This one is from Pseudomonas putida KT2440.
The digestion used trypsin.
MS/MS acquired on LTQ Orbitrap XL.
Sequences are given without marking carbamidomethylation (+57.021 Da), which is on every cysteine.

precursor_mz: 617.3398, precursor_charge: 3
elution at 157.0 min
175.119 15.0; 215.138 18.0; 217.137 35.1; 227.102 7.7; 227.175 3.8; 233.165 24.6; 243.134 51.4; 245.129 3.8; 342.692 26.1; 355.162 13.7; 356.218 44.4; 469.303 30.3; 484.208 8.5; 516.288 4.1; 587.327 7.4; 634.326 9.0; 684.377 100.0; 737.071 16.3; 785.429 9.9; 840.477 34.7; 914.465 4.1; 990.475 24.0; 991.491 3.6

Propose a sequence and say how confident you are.
IELILPEQETPAQAAAR 99%

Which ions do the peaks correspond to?
y1 = 175.119 | a2 = 215.138 | internal PE = 227.102 | internal LI = 227.175 | b2 = 243.134 | y7++ = 342.692 | internal PEQ = 355.162 | b3 = 356.218 | b4 = 469.303 | y5 = 516.288 | y6 = 587.327 | y7 = 684.377 | y8 = 785.429 | y9 = 914.465

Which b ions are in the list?
b2, b3 and b4.